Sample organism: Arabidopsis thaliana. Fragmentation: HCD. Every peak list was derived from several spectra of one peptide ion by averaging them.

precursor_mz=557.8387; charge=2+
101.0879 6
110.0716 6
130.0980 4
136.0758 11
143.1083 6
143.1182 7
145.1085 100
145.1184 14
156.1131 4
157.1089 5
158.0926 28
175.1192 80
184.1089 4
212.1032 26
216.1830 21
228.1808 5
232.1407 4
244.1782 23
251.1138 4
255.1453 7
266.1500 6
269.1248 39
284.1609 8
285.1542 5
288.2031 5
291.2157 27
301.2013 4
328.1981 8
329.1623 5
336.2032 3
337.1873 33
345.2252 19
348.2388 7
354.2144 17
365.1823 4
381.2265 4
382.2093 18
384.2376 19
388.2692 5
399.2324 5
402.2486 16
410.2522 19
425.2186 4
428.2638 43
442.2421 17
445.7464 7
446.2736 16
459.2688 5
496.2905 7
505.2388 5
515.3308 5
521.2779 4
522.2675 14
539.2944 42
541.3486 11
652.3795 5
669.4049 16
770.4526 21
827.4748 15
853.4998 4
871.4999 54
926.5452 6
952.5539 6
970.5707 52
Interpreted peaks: 175.1192 y1 | 288.2031 y2 | 459.2688 y4 | 669.4049 y6 | 871.4999 y8 | 244.1782 b1 | 345.2252 b2 | 446.2736 b3 | 770.4526 b6 | 827.4748 b7 | 157.1089 y1-H2O | 158.0926 y1-NH3 | 328.1981 y3-NH3 | 442.2421 y4-NH3 | 539.2944 y5-NH3 | 652.3795 y6-NH3 | 428.2638 b3-H2O | 541.3486 b4-H2O | 216.1830 a1 | 184.1089 int(PN-CO) | 212.1032 int(PN) | 269.1248 int(PNG) | 285.1542 int(NGL) | 382.2093 int(LPNG) | 145.1085 whole tag
Match: (+144.10)-VTTLPNGLR (almost certain)
Modified residues: an iTRAQ 4-plex tag on the N-terminus
Chemical formula: C46[13C]3H87N14[15N]O14
Share of listed intensity explained: 63%